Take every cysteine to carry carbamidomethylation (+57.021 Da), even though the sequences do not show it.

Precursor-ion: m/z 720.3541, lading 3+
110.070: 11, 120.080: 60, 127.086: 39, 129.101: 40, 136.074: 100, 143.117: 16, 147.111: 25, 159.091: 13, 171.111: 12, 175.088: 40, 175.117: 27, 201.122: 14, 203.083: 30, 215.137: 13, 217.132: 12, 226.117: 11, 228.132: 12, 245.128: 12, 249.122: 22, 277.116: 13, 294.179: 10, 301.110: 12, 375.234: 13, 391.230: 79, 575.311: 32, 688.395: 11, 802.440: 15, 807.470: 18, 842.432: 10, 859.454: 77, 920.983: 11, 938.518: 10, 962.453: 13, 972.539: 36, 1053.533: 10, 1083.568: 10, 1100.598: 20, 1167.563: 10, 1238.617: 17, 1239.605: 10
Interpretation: EFYYNDAGVQIGNLAESIR (prob. 0.99)
Modifications: none
Calculated mass: 2158.0331 Da
Intensity explained: 54%
Peak identities: 136.07 imm(Y); 859.45 y8; 120.08 imm(F); 972.54 y9; 575.31 y5; 175.12 y1; 249.12 a2; 1100.60 y10; 143.12 int. IG-CO; 802.44 y7; 201.12 int. SI; 277.12 b2; 375.23 y3; 171.11 int. IG; 228.13 int. VQ; 301.11 int. NDA; 688.40 y6; 1083.57 y10-NH3; 842.43 y8-NH3

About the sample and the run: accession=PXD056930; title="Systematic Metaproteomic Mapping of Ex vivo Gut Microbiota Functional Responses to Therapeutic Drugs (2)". The sample: organism: human gut metagenome; material: feces (ex vivo cultured gut microbiota). The sample was digested using trypsin. The peptide ions were fragmented by HCD; the mass spectrometer was Orbitrap Exploris 480.